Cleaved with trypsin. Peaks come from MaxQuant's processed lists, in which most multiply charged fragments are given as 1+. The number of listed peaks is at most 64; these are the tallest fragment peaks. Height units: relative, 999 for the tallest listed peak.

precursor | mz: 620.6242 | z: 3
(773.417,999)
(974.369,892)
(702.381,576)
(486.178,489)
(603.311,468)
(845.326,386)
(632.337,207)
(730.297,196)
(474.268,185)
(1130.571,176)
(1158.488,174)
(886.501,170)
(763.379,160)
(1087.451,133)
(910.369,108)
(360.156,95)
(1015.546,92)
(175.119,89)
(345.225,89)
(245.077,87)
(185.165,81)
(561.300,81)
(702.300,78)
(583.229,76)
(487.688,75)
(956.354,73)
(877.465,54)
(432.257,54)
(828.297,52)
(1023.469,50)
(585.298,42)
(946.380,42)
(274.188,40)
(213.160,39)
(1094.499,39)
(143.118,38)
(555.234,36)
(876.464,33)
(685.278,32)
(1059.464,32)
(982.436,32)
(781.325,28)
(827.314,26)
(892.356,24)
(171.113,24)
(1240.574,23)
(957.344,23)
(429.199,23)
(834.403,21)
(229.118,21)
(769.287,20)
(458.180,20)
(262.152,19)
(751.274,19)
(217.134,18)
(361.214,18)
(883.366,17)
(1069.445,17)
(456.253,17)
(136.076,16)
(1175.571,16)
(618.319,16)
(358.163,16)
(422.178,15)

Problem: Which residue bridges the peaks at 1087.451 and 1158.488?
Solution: Observed difference: 71.037. Matching residue: alanine (A). Residue mass: 71.037.

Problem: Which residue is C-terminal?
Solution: Arginine, i.e. R.

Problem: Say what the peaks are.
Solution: y1 (175.12), y2 (274.19), y3 (345.23), y4 (474.27), y5 (603.31), y6 (702.38), y7 (773.42), y8 (886.50), y9 (1015.55), y10 (1130.57), b4 (486.18), b5 (583.23), b6 (730.30), b7 (845.33), b8 (974.37), b8(2+) (487.69), b9 (1087.45), b10 (1158.49), y4-H2O (456.25), y5-H2O (585.30), b4-CH4SO (422.18), b7-CH4SO (781.33), b7-H2O (827.31), b7-NH3 (828.30), b8-CH4SO (910.37), b8-H2O (956.35), b8-NH3 (957.34), b9-H2O (1069.45), b10-CH4SO (1094.50), a4 (458.18), a5 (555.23), a6 (702.30), a8 (946.38), a9 (1059.46), AV-CO internal (143.12), AV internal (171.11), VE internal (229.12), DE internal (245.08), DEI internal (358.16), PFD internal (360.16), DEIA internal (429.20)

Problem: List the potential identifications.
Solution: HSM(+15.99)NPFDEIAVEEAVR
Match confidence: confident
Could also be: none in contention

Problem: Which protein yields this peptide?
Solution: Electron transfer flavoprotein subunit beta (LOC118275814, A0A2H1WV21, Spodoptera frugiperda), residues 34 to 49; the same sequence is also encoded elsewhere (other genes: 1).